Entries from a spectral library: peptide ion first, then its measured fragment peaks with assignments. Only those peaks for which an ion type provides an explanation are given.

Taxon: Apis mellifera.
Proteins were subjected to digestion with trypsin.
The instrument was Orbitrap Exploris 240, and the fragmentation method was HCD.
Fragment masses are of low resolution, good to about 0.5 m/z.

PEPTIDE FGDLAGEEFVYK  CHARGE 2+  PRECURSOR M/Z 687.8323
129.2 ... 45 y1-H2O
136.2 ... 58 Imm-Y
147.2 ... 44 y1
177.2 ... 21 a2
187.2 ... 39 b2-H2O
205.2 ... 38 b2
310.2 ... 46 y2
320.2 ... 100 b3
405.3 ... 21 a4
409.3 ... 26 y3
871.5 ... 27 y7
Match confidence: secure, 99%

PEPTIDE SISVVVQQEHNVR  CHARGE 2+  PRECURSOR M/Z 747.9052
173.3 ... 100 a2
175.2 ... 19 y1
201.2 ... 60 b2
260.3 ... 17 a3
270.3 ... 82 b3-H2O
288.3 ... 52 b3
369.3 ... 67 b4-H2O
387.3 ... 23 b4
388.3 ... 22 y3
468.3 ... 14 b5-H2O
486.4 ... 13 b5
525.4 ... 38 y4
526.3 ... 13 y4 13C
654.4 ... 23 y5
782.5 ... 34 y6
783.5 ... 16 y6 13C
893.6 ... 18 y7-NH3
910.6 ... 76 y7
911.6 ... 40 y7 13C
1009.7 ... 93 y8
1010.7 ... 60 y8 13C
1108.7 ... 64 y9
1109.7 ... 43 y9 13C
1294.8 ... 29 y11
1295.8 ... 23 y11 13C
Match confidence: secure, 99%

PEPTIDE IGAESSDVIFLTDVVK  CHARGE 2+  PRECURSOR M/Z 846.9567
147.2 ... 32 y1
171.2 ... 100 b2
242.2 ... 51 b3
246.2 ... 32 y2
327.2 ... 26 y3-H2O
343.2 ... 17 a4
345.3 ... 31 y3
371.2 ... 23 b4
440.2 ... 16 b5-H2O
460.3 ... 21 y4
561.3 ... 29 y5
821.5 ... 22 y7
Match confidence: secure, 99%

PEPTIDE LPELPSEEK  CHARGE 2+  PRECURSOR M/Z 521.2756
129.1 ... 32 y1-H2O
147.2 ... 32 y1
183.2 ... 36 a2
211.2 ... 28 b2
258.2 ... 26 y2-H2O
276.2 ... 29 y2
340.3 ... 48 b3
464.8 ... 27 y8^2
589.4 ... 100 y5
590.4 ... 36 y5 13C
702.5 ... 47 y6
703.4 ... 18 y6 13C
831.5 ... 32 y7
832.5 ... 15 y7 13C
928.5 ... 19 y8
Match confidence: secure, 99%

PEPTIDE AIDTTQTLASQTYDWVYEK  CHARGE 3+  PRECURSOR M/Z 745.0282
147.1 ... 21 y1
157.2 ... 100 a2
159.2 ... 28 Imm-W
185.2 ... 55 b2
258.2 ... 24 y2-H2O
276.2 ... 20 y2
282.2 ... 10 b3-H2O
300.1 ... 25 b3
401.2 ... 14 b4
439.3 ... 48 y3
440.2 ... 13 y3 13C
484.3 ... 10 b5-H2O
538.3 ... 20 y4
602.3 ... 12 a6
713.4 ... 16 b7-H2O
724.4 ... 19 y5
731.4 ... 19 b7
839.5 ... 16 y6
1002.5 ... 18 y7 or b10
1103.6 ... 13 y8
Match confidence: secure, 99%